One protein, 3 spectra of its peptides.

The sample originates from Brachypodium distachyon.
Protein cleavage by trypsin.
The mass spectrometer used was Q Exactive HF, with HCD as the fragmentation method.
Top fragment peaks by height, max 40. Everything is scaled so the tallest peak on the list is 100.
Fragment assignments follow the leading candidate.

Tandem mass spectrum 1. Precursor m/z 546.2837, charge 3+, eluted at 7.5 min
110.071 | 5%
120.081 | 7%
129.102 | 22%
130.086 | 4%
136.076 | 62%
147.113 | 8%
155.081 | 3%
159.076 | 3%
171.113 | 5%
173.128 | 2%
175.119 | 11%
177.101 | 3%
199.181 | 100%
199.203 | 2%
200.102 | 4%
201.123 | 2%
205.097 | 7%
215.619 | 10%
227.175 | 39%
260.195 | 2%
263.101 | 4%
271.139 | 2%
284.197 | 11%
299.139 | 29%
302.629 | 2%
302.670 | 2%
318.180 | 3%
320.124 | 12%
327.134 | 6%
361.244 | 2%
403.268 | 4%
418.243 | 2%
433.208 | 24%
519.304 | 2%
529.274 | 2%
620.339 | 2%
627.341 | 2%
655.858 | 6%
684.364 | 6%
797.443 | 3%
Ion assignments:
147.113 → y1
260.195 → y2
361.244 → y3
684.364 → y6
797.443 → y7
620.339 → y12^2
655.858 → y13^2
327.134 → b2
129.102 → y1-H2O
130.086 → y1-NH3
299.139 → a2
200.102 → internal AGA
271.139 → internal AGAA
110.071 → imm(H)
136.076 → imm(Y)
Suggested sequence: YYAGAADKIHGETLK
Posterior probability: 99%

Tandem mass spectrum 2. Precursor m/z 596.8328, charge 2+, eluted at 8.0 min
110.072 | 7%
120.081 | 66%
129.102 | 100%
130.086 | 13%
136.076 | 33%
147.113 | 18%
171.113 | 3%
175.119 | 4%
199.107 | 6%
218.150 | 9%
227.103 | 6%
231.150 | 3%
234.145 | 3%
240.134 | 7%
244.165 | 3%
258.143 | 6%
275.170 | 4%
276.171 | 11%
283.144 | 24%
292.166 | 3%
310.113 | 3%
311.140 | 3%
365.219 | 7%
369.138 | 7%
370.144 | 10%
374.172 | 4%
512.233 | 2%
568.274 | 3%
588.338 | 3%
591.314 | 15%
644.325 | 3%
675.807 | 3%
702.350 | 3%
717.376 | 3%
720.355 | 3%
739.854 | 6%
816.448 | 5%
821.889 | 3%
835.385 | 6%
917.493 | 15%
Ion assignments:
147.113 → y1
275.170 → y2
588.338 → y5
717.376 → y6
816.448 → y7
917.493 → y8
276.171 → b2
129.102 → y1-H2O
130.086 → y1-NH3
258.143 → y2-NH3
120.081 → imm(F)
Suggested sequence: FKTVEEAIQK
Posterior probability: 99%
Looks chimeric with: FYKEEEKNEPEFAK, 3+, precursor 596.62. Ions: y2 218.150, b2 311.140, y3 365.219, b4 568.274, y5 591.314, y6 720.355

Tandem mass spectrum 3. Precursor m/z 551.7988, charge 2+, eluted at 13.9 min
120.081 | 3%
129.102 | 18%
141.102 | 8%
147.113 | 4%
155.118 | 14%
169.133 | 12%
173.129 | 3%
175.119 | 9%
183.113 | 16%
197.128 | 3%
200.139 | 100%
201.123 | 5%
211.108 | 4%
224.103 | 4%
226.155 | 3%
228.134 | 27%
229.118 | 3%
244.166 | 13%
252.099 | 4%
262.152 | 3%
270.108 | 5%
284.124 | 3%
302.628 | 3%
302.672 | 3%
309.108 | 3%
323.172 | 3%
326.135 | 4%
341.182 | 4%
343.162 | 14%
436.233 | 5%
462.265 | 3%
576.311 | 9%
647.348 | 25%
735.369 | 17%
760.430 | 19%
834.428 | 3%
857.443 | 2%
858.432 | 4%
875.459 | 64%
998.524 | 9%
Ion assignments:
175.119 → y1
262.152 → y2
462.265 → y4
576.311 → y5
647.348 → y6
760.430 → y7
875.459 → y8
228.134 → b2
343.162 → b3
857.443 → y8-H2O
858.432 → y8-NH3
211.108 → b2-NH3
326.135 → b3-NH3
200.139 → a2
173.129 → internal TV-CO
183.113 → internal TV-H2O
201.123 → internal TV
229.118 → internal ID
Suggested sequence: NIDIANTVSR
Posterior probability: 99%

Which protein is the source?
Aldehyde dehydrogenase 1 (LOC100832146, I1HP11).

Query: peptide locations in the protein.
YYAGAADKIHGETLK (130-144), FKTVEEAIQK (409-418), NIDIANTVSR (434-443).

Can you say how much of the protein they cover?
7%, that is 35 of 500 residues.